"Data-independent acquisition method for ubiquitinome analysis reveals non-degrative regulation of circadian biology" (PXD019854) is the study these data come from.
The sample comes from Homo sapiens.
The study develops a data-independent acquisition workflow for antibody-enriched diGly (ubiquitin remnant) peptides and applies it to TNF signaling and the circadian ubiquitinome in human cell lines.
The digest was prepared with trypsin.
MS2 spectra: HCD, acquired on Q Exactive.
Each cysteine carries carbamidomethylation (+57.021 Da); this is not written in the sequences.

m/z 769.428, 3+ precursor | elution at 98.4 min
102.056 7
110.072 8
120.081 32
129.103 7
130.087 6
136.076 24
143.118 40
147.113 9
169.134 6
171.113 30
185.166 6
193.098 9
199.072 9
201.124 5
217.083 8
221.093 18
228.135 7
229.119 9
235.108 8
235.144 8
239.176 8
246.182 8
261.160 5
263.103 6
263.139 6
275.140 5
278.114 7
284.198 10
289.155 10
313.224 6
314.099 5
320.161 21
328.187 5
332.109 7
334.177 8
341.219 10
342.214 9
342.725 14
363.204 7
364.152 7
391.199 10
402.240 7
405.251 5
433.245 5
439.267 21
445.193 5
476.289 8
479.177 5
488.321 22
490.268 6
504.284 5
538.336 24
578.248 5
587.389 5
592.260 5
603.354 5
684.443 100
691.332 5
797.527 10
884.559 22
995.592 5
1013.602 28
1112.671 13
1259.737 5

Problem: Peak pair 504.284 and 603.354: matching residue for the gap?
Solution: Observed 99.070, residue mass 99.068, matched to valine (V).

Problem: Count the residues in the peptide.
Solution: A total of 20 residues.

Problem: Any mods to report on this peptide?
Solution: Yes, namely a diglycine remnant of ubiquitin on K18.

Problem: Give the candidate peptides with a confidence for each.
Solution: GLIGYVLDTDFVESLPVK(+114.04)VK
Certainty: 99%

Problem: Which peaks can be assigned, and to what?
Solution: y5 (684.443), a2 (143.118), immonium F (120.081), b2 (171.113), y8 (1013.602), immonium Y (136.076), internal PVK(+114.04)V (538.336), y3 (488.321), y7 (884.559), internal PVK(+114.04) (439.267), internal GYV (320.161), internal GY (221.093), y5^2 (342.725), y9 (1112.671), y6 (797.527), b4 (341.219), b3 (284.198), y1 (147.113), internal VK(+114.04) (342.214), internal GY-CO (193.098), internal LD (229.119), internal DT-H2O (199.072), internal IGY (334.177), internal DT (217.083), y2 (246.182), internal DF-CO (235.108), a5 (476.289), internal YV-CO (235.144), immonium E (102.056), internal DTD (332.109), y1-H2O (129.103), internal TDF (364.152), y1-NH3 (130.087), a4 (313.224), internal YV (263.139), internal DF (263.103), y4 (587.389), internal LDTD (445.193), internal DTDF (479.177), y8-H2O (995.592), b5 (504.284), b6 (603.354), internal IGYV (433.245), internal DTD-H2O (314.099), internal SL (201.124), internal VLD (328.187), y10 (1259.737)

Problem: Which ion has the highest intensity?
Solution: The ion at m/z 684.443 is y5, corresponding to the last 5 residues (PVKVK), charge 1+.